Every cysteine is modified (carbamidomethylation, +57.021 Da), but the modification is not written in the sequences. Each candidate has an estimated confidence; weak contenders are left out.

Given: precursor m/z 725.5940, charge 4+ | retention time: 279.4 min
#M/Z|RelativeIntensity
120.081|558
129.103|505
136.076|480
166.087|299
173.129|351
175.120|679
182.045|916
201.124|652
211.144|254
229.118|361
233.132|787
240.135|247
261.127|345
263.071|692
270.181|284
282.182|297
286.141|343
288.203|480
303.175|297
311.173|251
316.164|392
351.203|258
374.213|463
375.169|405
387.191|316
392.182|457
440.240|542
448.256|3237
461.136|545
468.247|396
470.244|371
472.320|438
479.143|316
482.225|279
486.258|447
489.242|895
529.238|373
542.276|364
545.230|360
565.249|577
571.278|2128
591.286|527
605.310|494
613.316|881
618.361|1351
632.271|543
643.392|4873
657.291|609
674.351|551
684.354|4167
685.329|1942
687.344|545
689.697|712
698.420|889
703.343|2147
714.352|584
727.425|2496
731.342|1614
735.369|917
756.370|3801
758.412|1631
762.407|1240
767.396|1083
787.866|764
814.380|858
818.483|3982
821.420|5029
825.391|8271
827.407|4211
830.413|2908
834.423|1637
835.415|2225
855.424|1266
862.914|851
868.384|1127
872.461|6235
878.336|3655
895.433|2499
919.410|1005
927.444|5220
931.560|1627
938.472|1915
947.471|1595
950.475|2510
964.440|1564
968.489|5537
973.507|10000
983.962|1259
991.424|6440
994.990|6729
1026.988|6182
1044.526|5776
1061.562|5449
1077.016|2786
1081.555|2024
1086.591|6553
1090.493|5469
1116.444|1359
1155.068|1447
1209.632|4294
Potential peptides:
1. DM(+15.99)TDLGVVSLEM(+15.99)ETHQIFHLMHQR (0.99)
Precursor error: +0.2 ppm; Share of listed intensity explained: 22%; Bond coverage: 12 of 23; Protein match: Phosphorylase family protein (BN1205_094720, A0A0F7V4E5); Protein's organism: Toxoplasma gondii
Peaks accounted for:
m/z 175.120: y(1)
m/z 303.175: y(2)
m/z 440.240: y(3)
m/z 571.278: y(4)
m/z 286.141: y(4)^2
m/z 684.354: y(5)
m/z 821.420: y(6)
m/z 968.489: y(7)
m/z 1081.555: y(8)
m/z 1209.632: y(9)
m/z 605.310: y(9)^2
m/z 1026.988: y(16)^2
m/z 263.071: b(2)
m/z 479.143: b(4)
m/z 994.990: y(16)-CH4SO^2
m/z 461.136: b(4)-H2O
m/z 120.081: immonium F

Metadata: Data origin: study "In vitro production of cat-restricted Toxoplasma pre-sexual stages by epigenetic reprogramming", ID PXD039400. The study covers Homo sapiens and Toxoplasma gondii RH. Experimental condition: strain: RH AP2XII-1 mAID / AP2XI-2 mAID; material: infected human foreskin fibroblast cells; genotype: AP2XII-1 and AP2XI-2 conditional double knockdown (auxin-inducible degron); treatment: indole-3-acetic acid (AP2 depletion); time: 48 h; medium: DMEM with 10% fetal bovine serum. Proteolysis was carried out with trypsin. Data were collected on Q Exactive HF.